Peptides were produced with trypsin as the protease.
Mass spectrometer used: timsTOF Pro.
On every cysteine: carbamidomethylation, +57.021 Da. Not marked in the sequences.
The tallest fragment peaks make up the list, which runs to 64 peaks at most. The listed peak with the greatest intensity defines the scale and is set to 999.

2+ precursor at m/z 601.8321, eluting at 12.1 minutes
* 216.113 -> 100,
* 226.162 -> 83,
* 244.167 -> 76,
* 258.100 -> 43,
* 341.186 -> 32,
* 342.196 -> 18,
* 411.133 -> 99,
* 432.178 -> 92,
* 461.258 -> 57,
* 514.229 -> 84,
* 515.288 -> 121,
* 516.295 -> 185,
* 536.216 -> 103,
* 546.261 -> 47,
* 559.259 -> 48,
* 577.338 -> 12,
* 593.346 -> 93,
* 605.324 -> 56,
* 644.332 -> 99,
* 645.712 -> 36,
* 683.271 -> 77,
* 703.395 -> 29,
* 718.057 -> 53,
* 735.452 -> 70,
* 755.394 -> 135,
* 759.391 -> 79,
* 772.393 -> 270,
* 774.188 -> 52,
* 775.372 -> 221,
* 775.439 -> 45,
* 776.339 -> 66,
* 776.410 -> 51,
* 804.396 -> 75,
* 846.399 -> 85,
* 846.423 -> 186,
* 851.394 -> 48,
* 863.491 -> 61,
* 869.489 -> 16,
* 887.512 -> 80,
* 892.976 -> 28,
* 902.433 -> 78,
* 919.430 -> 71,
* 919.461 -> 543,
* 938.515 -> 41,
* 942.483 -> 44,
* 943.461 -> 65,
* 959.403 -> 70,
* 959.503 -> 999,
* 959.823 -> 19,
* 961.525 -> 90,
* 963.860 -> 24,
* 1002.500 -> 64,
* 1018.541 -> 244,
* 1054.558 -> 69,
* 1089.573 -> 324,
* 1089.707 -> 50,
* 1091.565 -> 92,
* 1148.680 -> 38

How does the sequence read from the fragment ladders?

The neutral mass is 1201.650 Da for the 2+ precursor at m/z 601.8321.

y ions, from the C-terminus, starting at water plus a proton (19.018):
y2 244.167: +225.149 = maybe K + P; order not shown
y4 515.288: +271.121 = maybe D + R; order not shown
y5 644.332: +129.044 = E
y6 772.393: +128.061 = Q
y7 919.461: +147.068 = F
y8 1018.541: +99.080 = V
y9 1089.573: +71.032 = A
Interval from the last y ion to the full peptide (MH+): 113.08 = L/I

Result: LAVFQE[gap 271.121][gap 225.149], incomplete where a mass is shown. I and L are not distinguished.

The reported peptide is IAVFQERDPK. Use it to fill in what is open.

RD accounts for the 271.121 gap (calc. 271.128).
PK accounts for the 225.149 gap (calc. 225.148).
Calculated mass 1201.646 Da; observed 1201.650 Da.

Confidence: secure
Peak annotations: y_2 at 244.167; y_4 at 515.288; y_5 at 644.332; y_6 at 772.393; y_7 at 919.461; y_8 at 1018.541; y_9 at 1089.573; b_8 at 959.503; y_3-H2O at 341.186; y_7-NH3 at 902.433; b_8-NH3 at 942.483